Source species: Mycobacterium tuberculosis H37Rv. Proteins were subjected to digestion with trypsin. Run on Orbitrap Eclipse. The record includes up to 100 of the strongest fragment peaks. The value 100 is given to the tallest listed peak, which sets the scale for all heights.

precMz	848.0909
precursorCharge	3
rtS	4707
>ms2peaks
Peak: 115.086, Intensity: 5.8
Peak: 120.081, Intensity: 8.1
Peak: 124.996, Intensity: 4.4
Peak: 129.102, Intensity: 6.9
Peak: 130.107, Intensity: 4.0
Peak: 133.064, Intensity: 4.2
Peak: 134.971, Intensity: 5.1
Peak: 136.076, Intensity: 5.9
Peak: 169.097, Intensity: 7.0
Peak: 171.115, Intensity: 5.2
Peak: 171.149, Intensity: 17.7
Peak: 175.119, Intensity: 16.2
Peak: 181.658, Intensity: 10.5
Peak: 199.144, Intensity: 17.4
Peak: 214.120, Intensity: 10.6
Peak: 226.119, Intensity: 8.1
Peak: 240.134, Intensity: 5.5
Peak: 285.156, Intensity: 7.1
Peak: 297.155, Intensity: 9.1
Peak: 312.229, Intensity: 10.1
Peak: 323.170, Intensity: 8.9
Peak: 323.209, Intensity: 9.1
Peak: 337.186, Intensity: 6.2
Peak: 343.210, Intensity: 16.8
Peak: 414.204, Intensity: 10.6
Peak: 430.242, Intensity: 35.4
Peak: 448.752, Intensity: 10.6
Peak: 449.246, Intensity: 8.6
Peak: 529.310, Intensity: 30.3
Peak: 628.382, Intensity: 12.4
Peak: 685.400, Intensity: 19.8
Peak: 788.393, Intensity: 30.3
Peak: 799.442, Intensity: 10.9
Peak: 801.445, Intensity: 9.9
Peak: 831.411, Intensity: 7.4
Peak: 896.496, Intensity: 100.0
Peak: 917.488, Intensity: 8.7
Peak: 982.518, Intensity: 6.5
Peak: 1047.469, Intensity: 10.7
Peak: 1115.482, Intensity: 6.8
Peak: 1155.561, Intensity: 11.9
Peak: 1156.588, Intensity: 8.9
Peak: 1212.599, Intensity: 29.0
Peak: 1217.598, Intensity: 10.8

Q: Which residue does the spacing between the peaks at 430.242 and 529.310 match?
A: The gap comes to 99.068. The residue that fits is valine (V), residue mass 99.068.

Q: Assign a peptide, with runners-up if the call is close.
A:
#1 VVLANDYSGPGSGLGGSDPNGVVSPAR	99%

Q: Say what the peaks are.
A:
y9 896.496
y4 430.242
y5 529.310
y13 1212.599
y7 685.400
a2 171.149
b2 199.144
y3 343.210
y1 175.119
y6 628.382
y8 799.442
y9(2+) 448.752
b3 312.229
internal GLGG 285.156
internal PA 169.097
immonium Y 136.076